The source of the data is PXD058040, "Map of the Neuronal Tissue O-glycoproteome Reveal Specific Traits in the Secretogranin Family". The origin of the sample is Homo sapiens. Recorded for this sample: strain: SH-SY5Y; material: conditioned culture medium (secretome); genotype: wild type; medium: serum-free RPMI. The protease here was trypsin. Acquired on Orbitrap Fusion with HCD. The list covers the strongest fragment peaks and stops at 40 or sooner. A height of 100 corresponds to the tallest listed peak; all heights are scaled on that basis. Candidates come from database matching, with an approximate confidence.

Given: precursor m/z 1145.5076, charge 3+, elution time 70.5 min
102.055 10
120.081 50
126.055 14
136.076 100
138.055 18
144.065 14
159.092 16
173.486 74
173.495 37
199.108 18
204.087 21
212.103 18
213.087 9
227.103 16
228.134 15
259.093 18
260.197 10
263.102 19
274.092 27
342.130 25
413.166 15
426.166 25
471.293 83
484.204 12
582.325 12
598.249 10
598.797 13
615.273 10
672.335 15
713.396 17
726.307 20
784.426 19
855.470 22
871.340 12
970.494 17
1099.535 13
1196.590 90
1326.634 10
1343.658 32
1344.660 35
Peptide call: VQTDDGSDAGWEEYFDYIFPEDAANQPNLK (prob. 0.90)
Modifications: none; Monoisotopic mass: 3433.4899 Da; Error: +3.2 ppm; Matched intensity: 76%; From protein: Crooked neck-like protein 1 (CRNKL1, Q9BZJ0); Protein's organism: Homo sapiens; Observed mass: 3433.501 Da; Order taken from the database: V1-Q2, T3-I18, N25-Q26, P27-N28, L29-K30
Marked peaks: imm E = 102.055 | imm F = 120.081 | imm Y = 136.076 | imm W = 159.092 | PE-CO internal = 199.108 | PN internal = 212.103 | PE internal = 227.103 | b2 = 228.134 | EE internal = 259.093 | y2 = 260.197 | FD internal = 263.102 | PED internal = 342.130 | PEDA internal = 413.166 | YFD internal = 426.166 | y4 = 471.293 | PEDAA internal = 484.204 | y5-NH3 = 582.325 | b6-H2O = 598.249 | y11²⁺ = 598.797 | y12²⁺ = 672.335 | y6 = 713.396 | y7 = 784.426 | y8 = 855.470 | b9-H2O = 871.340 | y9 = 970.494 | y10 = 1099.535 | y11 = 1196.590 | y12-NH3 = 1326.634 | y12 = 1343.658 | y12+i = 1344.660